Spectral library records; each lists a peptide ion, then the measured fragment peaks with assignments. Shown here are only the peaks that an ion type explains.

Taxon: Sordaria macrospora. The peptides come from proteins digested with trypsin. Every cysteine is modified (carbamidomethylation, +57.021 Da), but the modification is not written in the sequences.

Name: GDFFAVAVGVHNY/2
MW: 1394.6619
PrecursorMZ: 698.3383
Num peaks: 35
110.072 199 Imm-H
120.081 999 Imm-F
136.076 42 Imm-Y
143.118 27 internal-AV-CO
171.113 31 internal-AV
219.113 101 internal-FA
237.134 60 internal-VH
252.109 141 internal-HN
267.149 139 internal-FF-CO
294.154 76 internal-GVH
295.143 146 internal-FF
296.124 62 y2
320.124 245 b3
327.202 25 internal-VAVG
366.181 140 internal-FFA
393.225 76 internal-VGVH
408.199 62 internal-GVHN
416.155 65 y3-NH3
433.183 530 y3
439.195 36 a4
467.193 40 b4
510.233 78 a5
520.214 29 b5-H2O
532.247 56 y4
538.230 158 b5
572.246 28 y5-NH3
589.272 325 y5
637.294 29 b6
671.311 29 y6-NH3
688.340 210 y6
742.348 36 y7-NH3
759.378 306 y7
858.446 258 y8
929.479 291 y9
1076.548 74 y10
Confidence in the match: confident

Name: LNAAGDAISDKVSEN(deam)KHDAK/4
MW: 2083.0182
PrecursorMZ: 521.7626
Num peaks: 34
147.113 139 y1
158.092 216 internal-NA-CO
186.087 174 internal-NA
200.139 134 a2
211.108 273 b2-NH3
218.150 501 y2
228.134 537 b2
244.093 363 internal-AGD
244.129 72 internal-DK
253.095 99 internal-HD
257.125 55 internal-NAA
282.146 68 b3-NH3
315.130 208 internal-AAGD
331.162 65 internal-SDK
333.177 132 y3
357.181 81 y6²⁺
430.231 146 internal-SDKV
452.225 66 y4-H2O
470.237 318 y4
598.332 368 y5
713.358 296 y6
820.884 61 y15-NH3²⁺
842.402 98 y7
929.431 546 y8
1028.498 246 y9
1156.599 158 y10
1340.641 243 y12-H2O
1358.648 999 y12
1471.733 368 y13
1542.773 401 y14
1657.794 204 y15
1696.820 95 y16-H2O
1714.823 688 y16
1785.861 296 y17
Confidence in the match: confident

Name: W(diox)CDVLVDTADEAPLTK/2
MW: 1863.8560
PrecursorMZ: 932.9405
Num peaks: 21
147.113 75 y1
191.081 45 a1
248.159 135 y2
276.064 60 internal-CD
379.106 277 b2
440.285 53 y4-H2O
458.296 999 y4
494.132 868 b3
529.337 244 y5
565.208 372 a4
593.199 450 b4
658.372 133 y6
678.289 60 a5
706.282 247 b5
773.402 76 y7
805.353 55 b6
844.427 86 y8
945.474 227 y9
1060.508 857 y10
1159.581 726 y11
1272.670 604 y12
Confidence in the match: fairly confident

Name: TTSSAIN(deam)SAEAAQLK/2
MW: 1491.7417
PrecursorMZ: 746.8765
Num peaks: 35
129.102 62 y1-H2O
130.086 81 y1-NH3
147.113 33 y1
159.076 26 internal-SA
171.076 26 internal-TS-H2O
175.107 105 a2
185.092 104 b2-H2O
189.087 17 internal-TS
203.103 147 b2
228.097 112 internal-SSA-H2O
229.119 18 internal-IN(deam)
246.108 69 internal-SSA
260.197 35 y2
272.124 102 b3-H2O
347.155 22 internal-TSSA
359.155 54 b4-H2O
370.242 32 y3-H2O
371.228 33 y3-NH3
388.254 59 y3
420.208 19 a5
430.193 166 b5-H2O
448.203 76 b5
459.293 90 y4
523.282 17 y10²⁺
530.330 130 y5
543.275 38 b6-H2O
659.374 60 y6
730.411 109 y7
817.441 203 y8
914.451 56 y9-H2O
932.468 999 y9
1045.550 491 y10
1116.590 121 y11
1203.622 102 y12
1290.655 137 y13
Confidence in the match: confident